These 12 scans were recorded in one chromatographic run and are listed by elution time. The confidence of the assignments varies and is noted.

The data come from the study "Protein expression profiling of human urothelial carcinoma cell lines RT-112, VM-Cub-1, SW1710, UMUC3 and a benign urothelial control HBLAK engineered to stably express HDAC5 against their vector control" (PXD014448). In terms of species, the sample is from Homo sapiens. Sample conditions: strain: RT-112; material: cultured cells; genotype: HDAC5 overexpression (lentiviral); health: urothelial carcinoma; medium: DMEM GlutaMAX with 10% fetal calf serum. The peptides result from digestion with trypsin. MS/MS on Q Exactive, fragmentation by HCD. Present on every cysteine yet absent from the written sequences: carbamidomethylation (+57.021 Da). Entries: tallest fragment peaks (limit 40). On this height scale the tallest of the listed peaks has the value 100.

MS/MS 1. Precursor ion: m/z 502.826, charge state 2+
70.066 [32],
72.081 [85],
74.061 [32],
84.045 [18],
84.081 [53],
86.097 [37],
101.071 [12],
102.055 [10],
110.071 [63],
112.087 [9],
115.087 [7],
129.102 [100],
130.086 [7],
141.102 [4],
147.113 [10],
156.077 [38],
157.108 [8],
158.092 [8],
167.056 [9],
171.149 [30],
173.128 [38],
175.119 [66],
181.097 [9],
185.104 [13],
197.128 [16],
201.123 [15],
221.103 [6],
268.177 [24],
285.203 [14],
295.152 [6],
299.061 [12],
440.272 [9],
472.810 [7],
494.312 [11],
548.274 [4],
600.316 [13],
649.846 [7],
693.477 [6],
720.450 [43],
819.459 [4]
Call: KRPVIVHR
P(correct): 0.90
Other possibilities: none
Modifications: none
Elemental formula: C45H81N17O9
Backbone bonds with an ion: 3 of 7
Protein: Threonine--tRNA ligase 1, cytoplasmic (TARS1, P26639)
Fragment matches: P immonium = 70.066 | V immonium = 72.081 | K-NH3 immonium = 84.081 | L/I immonium = 86.097 | H immonium = 110.071 | R-NH3 immonium = 112.087 | y1-H2O+ = 157.108 | y1-NH3+ = 158.092 | y1+ = 175.119 | int(PV) = 197.128 | b2-NH3+ = 268.177 | b2+ = 285.203 | y2-NH3+ = 295.152 | precursor-NH3++ = 494.312 | b6+ = 693.477 | y6+ = 720.450

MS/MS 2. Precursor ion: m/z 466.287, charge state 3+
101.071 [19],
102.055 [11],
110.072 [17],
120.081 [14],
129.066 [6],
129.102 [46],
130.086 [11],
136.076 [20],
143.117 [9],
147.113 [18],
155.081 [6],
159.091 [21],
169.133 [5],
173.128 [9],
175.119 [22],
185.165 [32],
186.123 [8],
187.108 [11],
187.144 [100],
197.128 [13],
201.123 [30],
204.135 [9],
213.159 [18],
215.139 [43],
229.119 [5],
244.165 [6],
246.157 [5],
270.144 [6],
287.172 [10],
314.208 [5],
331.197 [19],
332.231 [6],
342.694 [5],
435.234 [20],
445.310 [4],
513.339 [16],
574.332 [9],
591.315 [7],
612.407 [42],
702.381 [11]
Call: KKAILTAVHM(+15.99)IR
P(correct): 0.45
Other possibilities: something unlisted [0.55]
Fragment matches: H immonium = 110.072 | b2++ = 129.102 | y1+ = 175.119 | y3+ = 435.234

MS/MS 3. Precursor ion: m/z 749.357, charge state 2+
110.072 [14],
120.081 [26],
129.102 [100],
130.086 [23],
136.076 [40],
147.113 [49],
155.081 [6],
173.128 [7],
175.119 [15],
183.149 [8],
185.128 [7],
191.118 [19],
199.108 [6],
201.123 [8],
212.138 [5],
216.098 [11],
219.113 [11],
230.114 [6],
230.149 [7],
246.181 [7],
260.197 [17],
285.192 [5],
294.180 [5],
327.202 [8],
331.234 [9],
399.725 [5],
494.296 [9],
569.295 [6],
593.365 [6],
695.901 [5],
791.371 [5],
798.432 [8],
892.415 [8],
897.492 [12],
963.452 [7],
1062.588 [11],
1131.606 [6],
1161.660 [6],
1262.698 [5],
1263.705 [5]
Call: AFTNTATATEEDVK
P(correct): 0.90
Other possibilities: none
Modifications: none
Elemental formula: C63H100N16O26
Backbone bonds with an ion: 6 of 13
Protein: Sterile alpha motif domain-containing protein 9 (SAMD9, Q5K651)
Fragment matches: F immonium = 120.081 | y1-H2O+ = 129.102 | y1-NH3+ = 130.086 | y1+ = 147.113 | a2+ = 191.118 | b2+ = 219.113 | y2+ = 246.181 | y7+ = 791.371 | y8+ = 892.415 | y9+ = 963.452

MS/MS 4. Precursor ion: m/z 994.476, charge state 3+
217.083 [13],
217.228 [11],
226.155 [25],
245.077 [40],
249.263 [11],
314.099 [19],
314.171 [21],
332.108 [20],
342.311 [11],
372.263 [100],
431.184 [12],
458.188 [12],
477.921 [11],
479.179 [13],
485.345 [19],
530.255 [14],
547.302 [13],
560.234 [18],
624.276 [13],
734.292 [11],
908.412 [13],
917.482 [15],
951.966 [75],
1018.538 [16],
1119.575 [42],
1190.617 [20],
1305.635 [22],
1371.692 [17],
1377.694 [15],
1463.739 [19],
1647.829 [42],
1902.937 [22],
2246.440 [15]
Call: VVDESFVDTSPTGPSSADATTSSEELPKK
P(correct): 0.90
Other possibilities: none
Modifications: none
Elemental formula: C126H201N31O52
Backbone bonds with an ion: 12 of 28
Protein: DNA-directed RNA polymerase III subunit RPC8 (POLR3H, Q9Y535)
Fragment matches: int(ES) = 217.083 | int(PK) = 226.155 | int(DE) = 245.077 | int(DES-H2O) = 314.099 | b3+ = 314.171 | int(DES) = 332.108 | y3+ = 372.263 | int(PSSAD) = 458.188 | int(DESF) = 479.179 | y4+ = 485.345 | b5+ = 530.255 | y8+ = 917.482 | y19++ = 951.966 | y9+ = 1018.538 | y10+ = 1119.575 | y11+ = 1190.617 | y12+ = 1305.635 | y14+ = 1463.739 | y16+ = 1647.829 | y19+ = 1902.937

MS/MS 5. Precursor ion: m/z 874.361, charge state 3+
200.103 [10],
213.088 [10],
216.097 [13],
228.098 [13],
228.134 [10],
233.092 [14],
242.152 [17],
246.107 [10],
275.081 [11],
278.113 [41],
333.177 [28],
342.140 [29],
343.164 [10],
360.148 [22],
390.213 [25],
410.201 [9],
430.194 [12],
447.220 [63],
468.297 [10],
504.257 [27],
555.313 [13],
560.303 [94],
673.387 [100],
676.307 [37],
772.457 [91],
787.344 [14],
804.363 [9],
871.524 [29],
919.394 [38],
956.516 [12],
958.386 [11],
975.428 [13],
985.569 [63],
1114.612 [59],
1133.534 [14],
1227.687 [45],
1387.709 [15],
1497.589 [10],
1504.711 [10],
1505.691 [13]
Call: YNLDEETTSAGSGDDFDQGDNGWK
P(correct): 0.90
Other possibilities: none
Modifications: none
Elemental formula: C109H153N29O47
Backbone bonds with an ion: 7 of 23
Protein: Transmembrane 9 superfamily member 1 (TM9SF1, O15321)
Fragment matches: b2+ = 278.113 | y3+ = 390.213 | y4+ = 504.257 | y6+ = 676.307 | y7-NH3+ = 787.344 | y7+ = 804.363 | y8+ = 919.394 | y14+ = 1497.589

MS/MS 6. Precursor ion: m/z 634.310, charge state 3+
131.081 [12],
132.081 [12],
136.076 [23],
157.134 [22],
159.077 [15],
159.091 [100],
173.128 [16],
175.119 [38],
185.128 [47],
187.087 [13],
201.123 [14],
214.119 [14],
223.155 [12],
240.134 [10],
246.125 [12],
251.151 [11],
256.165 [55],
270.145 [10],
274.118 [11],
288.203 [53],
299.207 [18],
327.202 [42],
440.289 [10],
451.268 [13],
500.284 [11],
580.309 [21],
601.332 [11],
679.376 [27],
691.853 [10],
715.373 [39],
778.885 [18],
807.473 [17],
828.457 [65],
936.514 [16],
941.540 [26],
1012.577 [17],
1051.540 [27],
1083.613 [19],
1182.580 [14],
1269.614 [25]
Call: ASWSSLSMDEKVELYR
P(correct): 0.99
Other possibilities: none
Modifications: none
Elemental formula: C83H129N21O28S
Backbone bonds with an ion: 12 of 15
Protein: Cytochrome c oxidase subunit 4 isoform 1, mitochondrial (COX4I1, P13073)
Fragment matches: a2+ = 131.081 | Y immonium = 136.076 | b2+ = 159.077 | W immonium = 159.091 | y1+ = 175.119 | y3+ = 451.268 | y4+ = 580.309 | y5+ = 679.376 | y11++ = 691.853 | y13++ = 778.885 | y6+ = 807.473 | y7+ = 936.514 | y8+ = 1051.540 | y9+ = 1182.580 | y10+ = 1269.614

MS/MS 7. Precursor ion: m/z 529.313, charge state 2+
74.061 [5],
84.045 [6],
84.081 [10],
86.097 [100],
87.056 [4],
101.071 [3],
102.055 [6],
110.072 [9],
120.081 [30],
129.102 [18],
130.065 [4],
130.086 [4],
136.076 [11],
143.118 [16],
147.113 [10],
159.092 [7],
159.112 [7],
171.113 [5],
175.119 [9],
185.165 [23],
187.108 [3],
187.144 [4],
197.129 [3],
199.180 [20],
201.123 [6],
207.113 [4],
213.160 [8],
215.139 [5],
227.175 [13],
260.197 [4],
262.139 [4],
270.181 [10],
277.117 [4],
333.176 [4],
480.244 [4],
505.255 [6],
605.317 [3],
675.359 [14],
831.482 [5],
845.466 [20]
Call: VLGLGLGCLR
P(correct): 0.99
Other possibilities: none
Modifications: only the fixed ones
Elemental formula: C46H84N14O12S
Backbone bonds with an ion: 5 of 9
Protein: Tudor-interacting repair regulator protein (NUDT16L1, Q9BRJ7)
Fragment matches: L/I immonium = 86.097 | int(LG-CO) = 143.118 | int(LG) = 171.113 | y1+ = 175.119 | a2+ = 185.165 | b2+ = 213.160 | b3+ = 270.181 | y4+ = 505.255 | y6+ = 675.359 | y8+ = 845.466

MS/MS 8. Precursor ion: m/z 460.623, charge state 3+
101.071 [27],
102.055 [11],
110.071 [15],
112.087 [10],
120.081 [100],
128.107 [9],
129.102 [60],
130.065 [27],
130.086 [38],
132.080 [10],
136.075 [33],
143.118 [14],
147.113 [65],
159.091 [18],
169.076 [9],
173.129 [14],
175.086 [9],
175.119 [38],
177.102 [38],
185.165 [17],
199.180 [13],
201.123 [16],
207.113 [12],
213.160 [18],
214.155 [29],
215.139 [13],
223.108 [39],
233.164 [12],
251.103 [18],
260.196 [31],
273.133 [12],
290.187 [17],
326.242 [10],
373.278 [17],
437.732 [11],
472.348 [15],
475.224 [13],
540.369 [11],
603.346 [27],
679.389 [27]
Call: NWRPQLLVLLK
P(correct): 0.99
Other possibilities: none
Modifications: none
Elemental formula: C66H110N18O14
Backbone bonds with an ion: 5 of 10
Fragment matches: Q immonium = 101.071 | R-NH3 immonium = 112.087 | y1-H2O+ = 129.102 | y1-NH3+ = 130.086 | y1+ = 147.113 | W immonium = 159.091 | y2+ = 260.196 | a2+ = 273.133 | int(LLV) = 326.242 | y3+ = 373.278 | y4+ = 472.348 | y9++ = 540.369

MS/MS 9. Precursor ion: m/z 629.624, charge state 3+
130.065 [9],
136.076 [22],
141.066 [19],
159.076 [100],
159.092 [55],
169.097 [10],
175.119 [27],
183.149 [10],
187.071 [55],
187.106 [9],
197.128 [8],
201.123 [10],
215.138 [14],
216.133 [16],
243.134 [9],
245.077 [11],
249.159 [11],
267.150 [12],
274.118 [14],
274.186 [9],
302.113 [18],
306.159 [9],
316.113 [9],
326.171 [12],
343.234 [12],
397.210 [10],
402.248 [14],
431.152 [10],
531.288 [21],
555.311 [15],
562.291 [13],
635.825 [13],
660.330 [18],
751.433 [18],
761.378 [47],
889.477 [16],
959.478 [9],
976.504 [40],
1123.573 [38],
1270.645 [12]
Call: DAEDWFFSKTEELNR
P(correct): 0.99
Other possibilities: none
Modifications: none
Elemental formula: C84H119N21O29
Backbone bonds with an ion: 11 of 14
Protein: Keratin, type I cytoskeletal 17 (KRT17, Q04695)
Fragment matches: a2+ = 159.076 | W immonium = 159.092 | y1+ = 175.119 | b2+ = 187.071 | int(EL-CO) = 215.138 | int(SK) = 216.133 | int(EL) = 243.134 | int(ED) = 245.077 | int(DW-CO) = 274.118 | int(DW) = 302.113 | b3+ = 316.113 | y3+ = 402.248 | y4+ = 531.288 | y9++ = 562.291 | y10++ = 635.825 | y5+ = 660.330 | y6+ = 761.378 | y7+ = 889.477 | y8-NH3+ = 959.478 | y8+ = 976.504 | y9+ = 1123.573 | y10+ = 1270.645

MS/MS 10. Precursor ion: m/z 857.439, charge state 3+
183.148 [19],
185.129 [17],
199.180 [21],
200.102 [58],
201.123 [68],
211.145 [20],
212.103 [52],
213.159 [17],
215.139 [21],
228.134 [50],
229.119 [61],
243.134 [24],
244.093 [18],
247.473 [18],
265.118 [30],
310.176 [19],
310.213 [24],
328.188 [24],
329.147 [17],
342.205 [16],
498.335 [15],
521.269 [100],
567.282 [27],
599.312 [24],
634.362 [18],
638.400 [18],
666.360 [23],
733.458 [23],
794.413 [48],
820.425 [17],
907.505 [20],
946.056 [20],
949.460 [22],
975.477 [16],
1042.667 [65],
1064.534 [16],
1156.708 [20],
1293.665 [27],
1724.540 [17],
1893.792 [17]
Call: EYGATVSEDILVGTEVLQVYAASR
P(correct): 0.60
Other possibilities: something unlisted [0.40]
Fragment matches: a2+ = 265.118 | y5+ = 567.282 | y6+ = 666.360 | y7+ = 794.413 | y8+ = 907.505 | y12+ = 1293.665

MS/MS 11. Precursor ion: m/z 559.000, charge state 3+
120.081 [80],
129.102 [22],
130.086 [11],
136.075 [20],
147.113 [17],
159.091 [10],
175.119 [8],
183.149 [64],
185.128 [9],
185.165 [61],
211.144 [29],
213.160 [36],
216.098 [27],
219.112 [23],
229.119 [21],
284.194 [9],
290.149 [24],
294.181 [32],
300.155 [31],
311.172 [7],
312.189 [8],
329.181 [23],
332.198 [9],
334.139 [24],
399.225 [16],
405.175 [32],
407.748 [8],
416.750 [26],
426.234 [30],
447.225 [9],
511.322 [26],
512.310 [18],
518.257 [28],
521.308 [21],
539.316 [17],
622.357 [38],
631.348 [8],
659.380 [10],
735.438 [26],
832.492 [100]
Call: LVLDAFALPLTNLFK
P(correct): 0.99
Other possibilities: none
Modifications: none
Elemental formula: C82H131N17O20
Backbone bonds with an ion: 9 of 14
Protein: Exportin-2 (CSE1L, P55060)
Fragment matches: F immonium = 120.081 | y1-H2O+ = 129.102 | y1-NH3+ = 130.086 | y1+ = 147.113 | int(LP-CO) = 183.149 | int(AL) = 185.128 | a2+ = 185.165 | int(LP) = 211.144 | b2+ = 213.160 | int(TN) = 216.098 | int(AF) = 219.112 | int(LD) = 229.119 | int(AFA) = 290.149 | y2+ = 294.181 | int(LDA) = 300.155 | int(LTN-H2O) = 311.172 | int(PLT) = 312.189 | int(LTN) = 329.181 | int(FAL) = 332.198 | int(DAF) = 334.139 | int(VLDA) = 399.225 | int(DAFA) = 405.175 | y7-H2O++ = 407.748 | y7++ = 416.750 | int(PLTN) = 426.234 | int(LDAF) = 447.225 | b5+ = 512.310 | y4+ = 521.308 | int(PLTNL) = 539.316 | y5+ = 622.357 | b6+ = 659.380 | y6+ = 735.438 | y7+ = 832.492

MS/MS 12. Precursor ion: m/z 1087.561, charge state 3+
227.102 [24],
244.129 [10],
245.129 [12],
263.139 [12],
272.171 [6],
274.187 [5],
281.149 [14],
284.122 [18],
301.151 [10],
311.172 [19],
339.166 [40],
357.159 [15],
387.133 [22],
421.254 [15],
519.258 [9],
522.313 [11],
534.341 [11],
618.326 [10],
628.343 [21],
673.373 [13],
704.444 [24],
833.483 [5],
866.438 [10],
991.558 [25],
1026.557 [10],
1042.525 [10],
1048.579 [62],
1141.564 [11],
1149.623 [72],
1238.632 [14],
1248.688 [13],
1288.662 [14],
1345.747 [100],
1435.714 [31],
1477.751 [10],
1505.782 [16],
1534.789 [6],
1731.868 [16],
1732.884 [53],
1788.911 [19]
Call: GLPFSAGPTDVLGFLGPECPVTGGTEGLLFVR
P(correct): 0.90
Other possibilities: none
Modifications: only the fixed ones
Elemental formula: C149H230N36O44S
Backbone bonds with an ion: 14 of 31
Protein: Epithelial splicing regulatory protein 2 (ESRP2, Q9H6T0)
Fragment matches: int(PE) = 227.102 | int(PF) = 245.129 | y2+ = 274.187 | int(GPE) = 284.122 | int(CPV) = 357.159 | int(PEC) = 387.133 | y3+ = 421.254 | y4+ = 534.341 | y13++ = 673.373 | y6+ = 704.444 | y7+ = 833.483 | y16++ = 866.438 | y9+ = 991.558 | b11+ = 1042.525 | y10+ = 1048.579 | y11+ = 1149.623 | y12+ = 1248.688 | y13+ = 1345.747 | y14+ = 1505.782 | y16+ = 1731.868 | y17+ = 1788.911